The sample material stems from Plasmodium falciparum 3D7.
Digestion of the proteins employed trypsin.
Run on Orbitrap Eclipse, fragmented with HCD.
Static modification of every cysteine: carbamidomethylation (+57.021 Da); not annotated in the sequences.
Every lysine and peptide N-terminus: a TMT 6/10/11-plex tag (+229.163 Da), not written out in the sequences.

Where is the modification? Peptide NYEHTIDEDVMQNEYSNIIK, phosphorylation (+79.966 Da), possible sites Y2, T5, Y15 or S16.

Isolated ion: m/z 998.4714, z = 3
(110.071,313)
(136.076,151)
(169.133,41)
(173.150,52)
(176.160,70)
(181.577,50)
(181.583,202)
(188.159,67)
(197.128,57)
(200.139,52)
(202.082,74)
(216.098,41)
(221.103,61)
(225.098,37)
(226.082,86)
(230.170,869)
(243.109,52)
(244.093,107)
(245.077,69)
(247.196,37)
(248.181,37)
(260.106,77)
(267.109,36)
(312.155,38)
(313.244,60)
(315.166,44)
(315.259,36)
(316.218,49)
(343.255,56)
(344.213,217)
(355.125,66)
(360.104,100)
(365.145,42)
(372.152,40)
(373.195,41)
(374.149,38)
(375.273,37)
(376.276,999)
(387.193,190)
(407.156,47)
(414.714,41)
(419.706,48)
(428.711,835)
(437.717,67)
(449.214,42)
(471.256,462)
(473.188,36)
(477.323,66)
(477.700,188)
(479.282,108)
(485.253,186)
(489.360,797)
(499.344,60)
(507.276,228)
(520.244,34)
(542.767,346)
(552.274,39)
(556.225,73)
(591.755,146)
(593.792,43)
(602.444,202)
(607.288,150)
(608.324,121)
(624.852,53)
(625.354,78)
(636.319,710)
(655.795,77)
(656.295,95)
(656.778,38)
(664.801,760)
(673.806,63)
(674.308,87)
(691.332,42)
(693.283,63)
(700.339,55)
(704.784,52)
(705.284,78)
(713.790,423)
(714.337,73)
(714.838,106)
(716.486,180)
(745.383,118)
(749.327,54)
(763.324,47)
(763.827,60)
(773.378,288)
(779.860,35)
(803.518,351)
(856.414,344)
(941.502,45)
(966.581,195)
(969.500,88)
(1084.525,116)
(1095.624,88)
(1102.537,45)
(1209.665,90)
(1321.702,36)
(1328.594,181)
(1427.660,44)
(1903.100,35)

On the basis of b2 at 507.276, b3 at 636.319 and b4 at 773.378, the site that fits is T5, not Y2. Take b5²⁺ at 477.700, b9²⁺ at 713.790 and y6 at 966.581: this evidence fits T5 and not Y15. For b9²⁺ at 713.790, y5 at 803.518 and y6 at 966.581, T5 gives a match and placement on S16 gives none. The modification is placed on T5, which gives NYEHT(+79.97)IDEDVMQNEYSNIIK.

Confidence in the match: 99%
Identified fragments: 110.071 is imm H; 136.076 is imm Y; 202.082 is int SN; 216.098 is int NE-CO; 226.082 is int NE-H2O; 230.170 is tag ion; 243.109 is int QN; 244.093 is int NE; 245.077 is int DE; 260.106 is int MQ; 267.109 is int EH; 315.166 is int SNI; 316.218 is a1; 344.213 is b1; 360.104 is int DED; 365.145 is int YSN; 372.152 is int QNE; 374.149 is int MQN; 376.276 is y1; 387.193 is b4²⁺; 407.156 is int NEY; 428.711 is b5-H3PO4²⁺; 473.188 is int IDED; 477.700 is b5²⁺; 479.282 is a2; 485.253 is b6-H3PO4²⁺; 489.360 is y2; 507.276 is b2; 542.767 is b7-H3PO4²⁺; 591.755 is b7²⁺; 602.444 is y3; 607.288 is b8-H3PO4²⁺; 608.324 is a3; 636.319 is b3; 664.801 is b9-H3PO4²⁺; 704.784 is b9-H2O²⁺; 705.284 is b9-NH3²⁺; 713.790 is b9²⁺; 714.337 is b10-H3PO4²⁺; 714.838 is b10-H3PO4²⁺ M+1; 716.486 is y4; 745.383 is a4; 763.324 is b10²⁺; 763.827 is b10²⁺ M+1; 773.378 is b4; 779.860 is b11-H3PO4²⁺; 803.518 is y5; 856.414 is b5-H3PO4; 966.581 is y6; 969.500 is b6-H3PO4; 1084.525 is b7-H3PO4; 1095.624 is y7; 1209.665 is y8; 1328.594 is b9-H3PO4; 1427.660 is b10-H3PO4